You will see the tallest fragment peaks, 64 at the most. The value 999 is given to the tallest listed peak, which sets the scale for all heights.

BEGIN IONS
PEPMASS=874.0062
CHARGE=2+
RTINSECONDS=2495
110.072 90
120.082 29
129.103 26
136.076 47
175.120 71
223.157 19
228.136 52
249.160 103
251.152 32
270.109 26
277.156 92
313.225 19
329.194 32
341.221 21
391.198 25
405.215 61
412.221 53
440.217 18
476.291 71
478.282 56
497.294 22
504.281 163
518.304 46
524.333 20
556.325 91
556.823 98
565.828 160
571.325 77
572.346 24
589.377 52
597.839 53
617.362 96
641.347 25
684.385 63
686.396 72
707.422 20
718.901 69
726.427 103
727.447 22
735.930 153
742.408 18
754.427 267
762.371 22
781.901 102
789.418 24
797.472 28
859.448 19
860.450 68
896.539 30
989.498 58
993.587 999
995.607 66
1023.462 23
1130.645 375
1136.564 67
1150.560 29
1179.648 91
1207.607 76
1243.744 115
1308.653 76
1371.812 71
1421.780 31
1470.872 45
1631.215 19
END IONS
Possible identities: {"YIVGAIHPVIQPVGQR": 0.99}
Molecular formula: C81H131N23O20; Calculated mass: 1745.9941 Da; Organism: Homo sapiens; Order taken from the database: Y1-I2, G4-A5, P12-Q15
What each peak is:
993.587 → y_9
1130.645 → y_10
754.427 → b_7
504.281 → b_5
565.828 → y_10++
735.930 → y_14++
1243.744 → y_11
249.160 → a_2
617.362 → b_6
277.156 → b_2
556.325 → y_5
110.072 → imm H
686.396 → y_13++
175.120 → y_1
1371.812 → y_13
476.291 → a_5
684.385 → y_6
589.377 → a_6
228.136 → int(VGA)
136.076 → imm Y
1470.872 → y_14
251.152 → int(IH)
896.539 → y_8
797.472 → y_7
497.294 → y_9++
341.221 → int(VIQ)
223.157 → int(IH-CO)

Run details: organism=Homo sapiens. MS/MS fragmentation: HCD.